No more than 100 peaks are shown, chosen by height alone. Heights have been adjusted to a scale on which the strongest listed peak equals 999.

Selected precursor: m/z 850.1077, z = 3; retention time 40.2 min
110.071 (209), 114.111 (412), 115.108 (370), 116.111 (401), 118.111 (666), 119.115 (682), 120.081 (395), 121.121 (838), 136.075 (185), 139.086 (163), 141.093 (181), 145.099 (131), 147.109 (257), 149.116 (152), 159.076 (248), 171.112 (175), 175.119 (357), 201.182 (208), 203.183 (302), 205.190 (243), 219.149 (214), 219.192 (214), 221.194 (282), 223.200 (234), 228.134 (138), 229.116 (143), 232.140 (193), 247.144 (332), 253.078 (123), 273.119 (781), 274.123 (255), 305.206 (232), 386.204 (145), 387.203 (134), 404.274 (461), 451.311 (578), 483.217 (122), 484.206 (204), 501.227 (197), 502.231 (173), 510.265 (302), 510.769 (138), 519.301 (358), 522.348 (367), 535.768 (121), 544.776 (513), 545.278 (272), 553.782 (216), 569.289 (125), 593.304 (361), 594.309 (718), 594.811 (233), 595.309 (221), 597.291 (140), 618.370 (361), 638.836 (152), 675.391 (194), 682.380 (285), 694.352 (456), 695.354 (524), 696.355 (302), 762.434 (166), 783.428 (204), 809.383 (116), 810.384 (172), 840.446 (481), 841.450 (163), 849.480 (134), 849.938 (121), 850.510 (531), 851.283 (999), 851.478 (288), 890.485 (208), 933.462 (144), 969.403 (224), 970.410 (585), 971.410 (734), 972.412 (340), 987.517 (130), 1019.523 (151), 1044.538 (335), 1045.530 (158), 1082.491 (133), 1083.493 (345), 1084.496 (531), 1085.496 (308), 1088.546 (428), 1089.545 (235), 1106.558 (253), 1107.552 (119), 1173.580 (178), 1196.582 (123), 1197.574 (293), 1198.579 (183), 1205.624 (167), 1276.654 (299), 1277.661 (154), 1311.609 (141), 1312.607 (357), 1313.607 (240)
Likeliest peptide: [iTRAQ8plex]-VDVGSQESVAVEGFGTC[Carbamidomethyl]AK[iTRAQ8plex] [99%]
Modifications: an iTRAQ 8-plex tag on the N-terminus, carbamidomethylation on C17 and an iTRAQ 8-plex tag on K19 | Theoretical neutral mass: 2547.3100 Da | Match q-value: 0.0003 | Source protein: Uncharacterized protein (C7M84_002119, A0A3R7MDS9) | Protein positions: 331-349 | Organism: Penaeus vannamei | Precursor neutral mass: 2547.301 Da
Peak labels: y1 +K[iTRAQ8plex] (451.311) | y2 +A (522.348) | y3 +C[Carbamidomethyl] (682.380) | y4 +T (783.428) | y5 +G (840.446) | y6 +F (987.517) | y7 +G (1044.538) | y8 +E (1173.580) | b1 +[iTRAQ8plex]-V (404.274) | b2 +D (519.301) | b3 +V (618.370) | b4 +G (675.391) | b5 +S (762.434) | b6 +Q (890.485) | b7 +E (1019.523) | b8 +S (1106.558) | b9 +V (1205.624) | b10 +A (1276.654) | b8-H2O (1088.546) | internal-GSQ (273.119) | reporter (114.111) | reporter (115.108) | reporter (116.111) | reporter (118.111) | reporter (119.115) | reporter (121.121) | internal-GSQ iso1 (274.123) | y5 iso1 (841.450) | b8-H2O iso1 (1089.545) | b8 iso1 (1107.552) | b10 iso1 (1277.661)

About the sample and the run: Sample organism: Penaeus vannamei. The sample: material: hepatopancreas; treatment: white spot syndrome virus infection; time: 12 h post infection. The protein sample was treated with trypsin for digestion. Recorded on Q Exactive HF.